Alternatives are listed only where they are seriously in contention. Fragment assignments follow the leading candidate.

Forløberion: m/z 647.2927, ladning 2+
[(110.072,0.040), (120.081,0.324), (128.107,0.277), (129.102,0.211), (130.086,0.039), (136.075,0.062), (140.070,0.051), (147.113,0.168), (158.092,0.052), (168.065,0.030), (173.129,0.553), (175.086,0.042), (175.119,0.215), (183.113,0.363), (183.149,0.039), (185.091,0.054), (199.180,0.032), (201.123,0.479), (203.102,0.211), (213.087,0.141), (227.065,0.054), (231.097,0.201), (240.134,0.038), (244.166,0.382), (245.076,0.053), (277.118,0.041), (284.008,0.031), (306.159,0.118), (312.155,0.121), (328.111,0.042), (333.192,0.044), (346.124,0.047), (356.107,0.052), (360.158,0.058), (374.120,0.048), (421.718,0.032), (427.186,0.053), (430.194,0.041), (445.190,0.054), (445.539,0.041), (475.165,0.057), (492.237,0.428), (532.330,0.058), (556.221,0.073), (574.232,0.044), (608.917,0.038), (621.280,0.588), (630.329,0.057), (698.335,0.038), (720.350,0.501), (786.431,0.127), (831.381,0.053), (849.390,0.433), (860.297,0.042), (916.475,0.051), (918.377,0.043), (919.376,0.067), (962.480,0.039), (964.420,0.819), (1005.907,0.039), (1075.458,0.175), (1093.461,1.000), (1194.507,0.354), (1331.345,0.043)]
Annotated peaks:
m/z 175.119: y(1)
m/z 306.159: y(2)
m/z 492.237: y(3)
m/z 621.280: y(4)
m/z 720.350: y(5)
m/z 849.390: y(6)
m/z 964.420: y(7)
m/z 1093.461: y(8)
m/z 1194.507: y(9)
m/z 201.123: b(2)
m/z 445.190: b(4)
m/z 574.232: b(5)
m/z 158.092: y(1)-17
m/z 831.381: y(6)-18
m/z 1075.458: y(8)-18
m/z 183.113: b(2)-18
m/z 312.155: b(3)-18
m/z 556.221: b(5)-18
m/z 173.129: a(2)
m/z 203.102: internal-TE-28
m/z 213.087: internal-TE-18
m/z 227.065: internal-ED-18
m/z 231.097: internal-TE
m/z 245.076: internal-ED
m/z 328.111: internal-TED-18
m/z 346.124: internal-TED
m/z 356.107: internal-EDE-18
m/z 374.120: internal-EDE
m/z 475.165: internal-TEDE
Best match: VTEDEVEWMR (prob. 0.99)
Mods: none
Mass error: +0.1 ppm
Intensity explained: 73%
Protein: Small ribosomal subunit protein uS9m (MRPS9, P82933)
Protein's organism: Homo sapiens
Observed mass: 1292.571 Da
Stretches of unproven order: none

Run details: The specimen is from Homo sapiens. Spectra were acquired by HCD fragmentation.